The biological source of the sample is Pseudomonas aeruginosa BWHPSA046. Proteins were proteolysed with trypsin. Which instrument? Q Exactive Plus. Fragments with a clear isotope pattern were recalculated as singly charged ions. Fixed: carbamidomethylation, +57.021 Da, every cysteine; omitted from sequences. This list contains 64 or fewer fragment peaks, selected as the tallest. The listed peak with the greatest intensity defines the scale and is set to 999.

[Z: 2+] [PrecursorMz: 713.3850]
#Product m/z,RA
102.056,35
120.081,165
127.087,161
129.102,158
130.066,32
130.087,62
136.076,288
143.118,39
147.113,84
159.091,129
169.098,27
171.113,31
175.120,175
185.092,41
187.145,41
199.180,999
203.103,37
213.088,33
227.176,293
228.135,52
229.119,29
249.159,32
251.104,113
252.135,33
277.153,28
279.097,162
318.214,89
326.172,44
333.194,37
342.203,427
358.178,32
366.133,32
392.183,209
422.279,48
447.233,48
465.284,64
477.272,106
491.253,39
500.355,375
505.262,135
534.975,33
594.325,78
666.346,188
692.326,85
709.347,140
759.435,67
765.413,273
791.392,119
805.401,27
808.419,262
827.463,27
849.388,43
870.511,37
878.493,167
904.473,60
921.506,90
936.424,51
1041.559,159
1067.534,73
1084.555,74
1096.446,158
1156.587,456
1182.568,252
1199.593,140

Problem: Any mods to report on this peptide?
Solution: Yes. To be listed: carbamylation on K10.

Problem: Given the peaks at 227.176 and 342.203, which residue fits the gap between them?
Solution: The residue matching the gap of 115.027 is aspartate (D), residue mass 115.027.

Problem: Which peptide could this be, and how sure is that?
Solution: LIDYLVDEFK(carb)K
Confidence: 90%
Other possibilities: none

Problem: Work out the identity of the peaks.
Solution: 102.056 imm(E) | 120.081 imm(F) | 129.102 y1-H2O | 130.087 y1-NH3 | 136.076 imm(Y) | 147.113 y1 | 199.180 a2 | 227.176 b2 | 229.119 ID internal | 249.159 YL-CO internal | 251.104 DY-CO internal | 277.153 YL internal | 279.097 DY internal | 318.214 y2 | 342.203 b3 | 392.183 IDY internal | 465.284 y3 | 477.272 a4 | 491.253 DYLV internal | 505.262 b4 | 594.325 y4 | 692.326 y5-NH3 | 709.347 y5 | 791.392 y6-NH3 | 808.419 y6 | 904.473 y7-NH3 | 921.506 y7 | 1067.534 y8-NH3 | 1182.568 y9-NH3 | 1199.593 y9

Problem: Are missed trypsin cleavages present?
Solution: None.

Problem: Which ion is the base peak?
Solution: m/z 199.180 corresponds to a2, i.e. the first 2 residues (LI), charge 1+, minus CO.